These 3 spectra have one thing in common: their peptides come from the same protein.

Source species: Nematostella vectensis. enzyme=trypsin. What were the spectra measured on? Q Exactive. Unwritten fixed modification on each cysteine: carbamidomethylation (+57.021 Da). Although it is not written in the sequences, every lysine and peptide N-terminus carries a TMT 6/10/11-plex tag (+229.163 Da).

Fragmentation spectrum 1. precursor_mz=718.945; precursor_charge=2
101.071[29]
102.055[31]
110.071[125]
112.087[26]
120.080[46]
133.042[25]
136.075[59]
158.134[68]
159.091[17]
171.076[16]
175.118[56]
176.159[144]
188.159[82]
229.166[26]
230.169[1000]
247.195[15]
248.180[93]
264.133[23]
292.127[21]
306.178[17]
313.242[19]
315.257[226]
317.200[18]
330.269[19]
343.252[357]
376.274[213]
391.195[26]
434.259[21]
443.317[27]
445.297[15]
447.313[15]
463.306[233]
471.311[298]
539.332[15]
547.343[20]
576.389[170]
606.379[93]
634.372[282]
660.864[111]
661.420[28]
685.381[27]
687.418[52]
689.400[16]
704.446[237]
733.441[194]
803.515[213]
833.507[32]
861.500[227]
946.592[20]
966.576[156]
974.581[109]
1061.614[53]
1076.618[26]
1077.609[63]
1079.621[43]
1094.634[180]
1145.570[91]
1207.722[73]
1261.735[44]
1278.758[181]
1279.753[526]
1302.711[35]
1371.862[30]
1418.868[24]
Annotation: {"230.17": "whole tag", "343.25": "b1", "471.31": "b2", "634.37": "b3", "704.45": "y4", "463.31": "y2", "861.50": "b5", "315.26": "a1", "376.27": "y1", "803.52": "y5", "733.44": "b4", "1094.63": "y7", "576.39": "y3", "966.58": "y6", "974.58": "b6", "606.38": "a3", "1077.61": "y7-NH3", "136.08": "Y immonium", "1061.61": "b7", "687.42": "y4-NH3", "833.51": "a5", "101.07": "Q immonium", "443.32": "a2", "1076.62": "y7-H2O", "391.20": "internal-QYV", "264.13": "internal-QY-CO", "292.13": "internal-QY", "946.59": "a6", "445.30": "y2-H2O"}
Proposed peptides:
1. IQYVQLSK, probability 99%

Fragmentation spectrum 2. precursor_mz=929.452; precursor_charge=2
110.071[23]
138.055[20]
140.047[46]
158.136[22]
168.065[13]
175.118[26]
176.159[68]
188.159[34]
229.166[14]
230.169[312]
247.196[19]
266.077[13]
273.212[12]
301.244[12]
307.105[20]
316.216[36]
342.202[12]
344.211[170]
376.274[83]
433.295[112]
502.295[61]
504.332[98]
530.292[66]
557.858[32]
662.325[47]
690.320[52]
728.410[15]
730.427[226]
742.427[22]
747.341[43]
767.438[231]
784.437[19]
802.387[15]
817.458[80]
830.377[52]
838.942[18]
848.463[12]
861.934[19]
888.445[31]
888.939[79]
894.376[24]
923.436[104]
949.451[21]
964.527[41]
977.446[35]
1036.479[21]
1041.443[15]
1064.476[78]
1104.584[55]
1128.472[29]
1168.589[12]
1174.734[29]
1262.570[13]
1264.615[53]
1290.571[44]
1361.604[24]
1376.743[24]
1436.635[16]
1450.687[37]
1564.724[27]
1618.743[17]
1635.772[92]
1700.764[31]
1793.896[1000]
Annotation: {"230.17": "whole tag", "730.43": "y5", "344.21": "b1", "433.30": "y2", "504.33": "y3", "376.27": "y1", "817.46": "y6", "1064.48": "b7-CH4SO", "530.29": "b2", "502.30": "a2", "1104.58": "y9-CH4SO", "1264.62": "y10-CH4SO", "690.32": "b3", "830.38": "b5-CH4SO", "662.33": "a3", "1290.57": "b9-CH4SO", "747.34": "b4", "964.53": "y7", "1450.69": "y11-CH4SO", "316.22": "a1", "977.45": "b6-CH4SO", "1128.47": "b7", "1361.60": "b10-CH4SO", "894.38": "b5", "1041.44": "b6", "1168.59": "y9"}
Proposed peptides:
1. NWCGM(ox)FSPEAGK, probability 99%

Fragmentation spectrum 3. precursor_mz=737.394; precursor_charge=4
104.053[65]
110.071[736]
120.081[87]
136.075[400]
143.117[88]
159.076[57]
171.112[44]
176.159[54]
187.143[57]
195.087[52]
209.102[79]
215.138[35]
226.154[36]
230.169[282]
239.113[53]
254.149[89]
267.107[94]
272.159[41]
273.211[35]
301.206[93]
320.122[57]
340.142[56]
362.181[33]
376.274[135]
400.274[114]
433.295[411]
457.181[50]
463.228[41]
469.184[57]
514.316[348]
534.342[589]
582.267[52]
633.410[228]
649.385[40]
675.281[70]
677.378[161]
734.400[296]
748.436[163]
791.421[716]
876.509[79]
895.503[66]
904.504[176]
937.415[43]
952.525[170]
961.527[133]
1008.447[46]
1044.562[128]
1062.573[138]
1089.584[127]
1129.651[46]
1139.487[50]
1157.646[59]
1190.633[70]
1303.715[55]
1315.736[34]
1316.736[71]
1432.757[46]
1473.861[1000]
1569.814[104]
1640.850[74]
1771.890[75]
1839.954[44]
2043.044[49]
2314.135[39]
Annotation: {"110.07": "H immonium", "791.42": "b6", "534.34": "y3", "433.30": "y2", "136.08": "Y immonium", "514.32": "b3", "734.40": "b5", "230.17": "whole tag", "633.41": "y4", "904.50": "b7", "952.53": "y7", "748.44": "y5", "677.38": "b4", "1062.57": "b9", "376.27": "y1", "961.53": "b8", "1044.56": "b9-H2O", "1089.58": "y8", "400.27": "b2", "1569.81": "y12", "267.11": "internal-HE", "301.21": "b1", "254.15": "internal-IGT-H2O", "143.12": "internal-GI-CO", "120.08": "F immonium", "876.51": "a7", "209.10": "internal-AH", "1771.89": "y14", "1640.85": "y13", "1190.63": "y9", "895.50": "y6", "104.05": "M immonium", "1157.65": "b10-H2O", "187.14": "internal-TI-CO", "320.12": "internal-GFD", "159.08": "internal-GT", "469.18": "internal-MAHE", "340.14": "internal-MAH", "1303.72": "y10", "239.11": "internal-TH", "195.09": "internal-HG", "457.18": "internal-HGFD", "2043.04": "y17", "1432.76": "y11", "1839.95": "b16-H2O", "171.11": "internal-GI", "272.16": "internal-IGT", "649.39": "a4", "2314.14": "b20", "215.14": "internal-TI", "273.21": "a1"}
Proposed peptides:
1. AVNYGGIGTIMAHELTHGFDVTGK, probability 99%

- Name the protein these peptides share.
  Endothelin-converting enzyme 1 (NEMVEDRAFT_v1g157697, A7REV1).

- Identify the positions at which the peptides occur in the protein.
  IQYVQLSK (351-358), AVNYGGIGTIMAHELTHGFDVTGK (544-567), NWCGMFSPEAGK (662-673).

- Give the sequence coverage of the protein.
  Together they cover 44 out of 719 residues (6%).